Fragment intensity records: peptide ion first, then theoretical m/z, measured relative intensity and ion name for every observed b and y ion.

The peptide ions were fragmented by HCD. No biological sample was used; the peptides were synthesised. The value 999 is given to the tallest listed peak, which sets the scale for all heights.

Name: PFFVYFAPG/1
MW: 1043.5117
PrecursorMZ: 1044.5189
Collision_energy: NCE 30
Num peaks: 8
173.092 120 y2
244.129 50 y3
245.128 619 b2
392.197 999 b3
491.265 480 b4
654.329 280 b5
801.397 150 b6
872.434 50 b7

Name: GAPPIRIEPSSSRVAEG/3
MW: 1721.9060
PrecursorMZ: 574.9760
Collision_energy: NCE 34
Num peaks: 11
129.066 30 b2
445.222 30 y9²⁺
618.321 20 y6
644.336 10 y12²⁺
700.878 50 y13²⁺
705.353 30 y7
749.405 999 y14²⁺
792.385 30 y8
797.931 270 y15²⁺
889.437 90 y9
1131.564 10 y11

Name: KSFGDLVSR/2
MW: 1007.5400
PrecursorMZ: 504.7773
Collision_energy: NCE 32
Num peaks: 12
175.119 140 y1
216.134 60 b2
262.151 40 y2
361.219 40 y3
363.203 20 b3
474.303 220 y4
535.251 20 b5
589.330 60 y5
646.352 290 y6
648.335 10 b6
793.420 529 y7
880.452 999 y8

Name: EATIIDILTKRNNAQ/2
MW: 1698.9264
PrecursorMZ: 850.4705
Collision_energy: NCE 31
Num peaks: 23
201.087 120 b2
302.135 609 b3
415.219 350 b4
416.225 50 y7²⁺
472.767 30 y8²⁺
528.303 100 b5
529.309 130 y9²⁺
586.823 150 y10²⁺
602.300 320 y5
699.907 220 y12²⁺
730.395 310 y6
741.917 30 b13²⁺
750.431 280 y13²⁺
756.414 90 b7
785.949 80 y14²⁺
831.443 719 y7
869.498 30 b8
944.527 819 y8
1057.611 390 y9
1172.638 999 y10
1285.722 609 y11
1398.806 90 y12
1499.854 10 y13

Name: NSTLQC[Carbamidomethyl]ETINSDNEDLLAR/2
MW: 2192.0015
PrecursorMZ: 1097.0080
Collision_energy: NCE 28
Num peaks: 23
175.119 160 y1
202.082 70 b2
246.156 280 y2
303.130 120 b3
359.240 170 y3
416.214 120 b4
472.324 150 y4
544.273 70 b5
587.351 60 y5
830.437 170 y7
833.346 50 b7
889.405 130 y15²⁺
934.393 70 b8
945.464 190 y8
945.947 50 y16²⁺
996.471 50 y17²⁺
1032.496 400 y9
1047.478 60 b9
1146.539 999 y10
1259.623 340 y11
1360.670 350 y12
1489.713 170 y13
1649.744 180 y14

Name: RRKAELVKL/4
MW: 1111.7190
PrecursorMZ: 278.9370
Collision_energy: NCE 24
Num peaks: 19
132.102 110 y1
157.108 20 b2²⁺
171.452 10 b4³⁺
180.136 20 y3²⁺
214.466 60 b5³⁺
221.156 110 b3²⁺
236.678 20 y4²⁺
252.161 70 b6³⁺
256.674 110 b4²⁺
260.197 619 y2
313.210 20 b2
321.196 999 b5²⁺
327.882 100 b8³⁺
359.265 390 y3
377.738 709 b6²⁺
427.272 689 b7²⁺
472.349 80 y4
641.384 20 b5
754.468 30 b6

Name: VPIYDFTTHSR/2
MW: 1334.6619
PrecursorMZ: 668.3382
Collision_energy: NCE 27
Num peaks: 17
175.119 20 y1
197.128 190 b2
262.151 30 y2
310.213 80 b3
399.210 30 y3
473.276 30 b4
500.258 40 y4
513.736 80 y8²⁺
570.278 90 y9²⁺
588.303 40 b5
601.305 80 y5
618.804 999 y10²⁺
748.374 130 y6
863.401 210 y7
1026.464 430 y8
1139.548 200 y9
1236.601 40 y10

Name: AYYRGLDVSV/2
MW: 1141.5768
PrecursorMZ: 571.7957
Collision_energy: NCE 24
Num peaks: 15
118.086 170 y1
205.118 799 y2
235.108 60 b2
304.187 40 y3
419.214 20 y4
420.206 70 b7²⁺
469.740 110 b8²⁺
513.256 240 b9²⁺
554.272 50 b4
724.378 120 b6
745.420 30 y7
839.405 480 b7
908.484 160 y8
938.473 999 b8
1025.505 350 b9